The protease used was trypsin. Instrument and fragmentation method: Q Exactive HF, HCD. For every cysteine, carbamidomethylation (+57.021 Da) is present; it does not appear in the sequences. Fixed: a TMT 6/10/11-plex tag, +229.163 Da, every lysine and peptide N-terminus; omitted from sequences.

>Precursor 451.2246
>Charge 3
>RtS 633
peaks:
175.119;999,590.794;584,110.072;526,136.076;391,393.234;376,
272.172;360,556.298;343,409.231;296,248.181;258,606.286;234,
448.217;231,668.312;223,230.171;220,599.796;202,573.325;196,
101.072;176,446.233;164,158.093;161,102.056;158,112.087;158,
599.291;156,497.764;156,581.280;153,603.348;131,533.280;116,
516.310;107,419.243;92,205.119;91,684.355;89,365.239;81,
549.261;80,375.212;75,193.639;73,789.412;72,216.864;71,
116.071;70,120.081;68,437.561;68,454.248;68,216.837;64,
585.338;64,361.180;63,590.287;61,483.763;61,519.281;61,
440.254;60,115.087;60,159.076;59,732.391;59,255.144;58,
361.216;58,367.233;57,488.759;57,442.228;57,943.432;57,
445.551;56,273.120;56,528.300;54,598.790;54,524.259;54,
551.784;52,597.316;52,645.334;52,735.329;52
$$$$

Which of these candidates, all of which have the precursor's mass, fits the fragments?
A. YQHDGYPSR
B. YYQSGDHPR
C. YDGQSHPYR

It's B: YYQSGDHPR. b and y ions that find a matching peak: 2 for A, 11 for B and 2 for C.

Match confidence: 99%
Fragment annotation: y1 = 175.119, imm. H = 110.072, imm. Y = 136.076, b1 = 393.234, y2 = 272.172, b2 = 556.298, y3 = 409.231, y6 = 668.312, whole tag = 230.171, imm. Q = 101.072, y1-NH3 = 158.093, imm. R-NH3 = 112.087, y5 = 581.280, y3++ = 205.119, b3 = 684.355, a1 = 365.239, y2-NH3 = 255.144, b6 = 943.432, parent-NH3+++ = 445.551, QSG internal = 273.120, a2 = 528.300, y4 = 524.259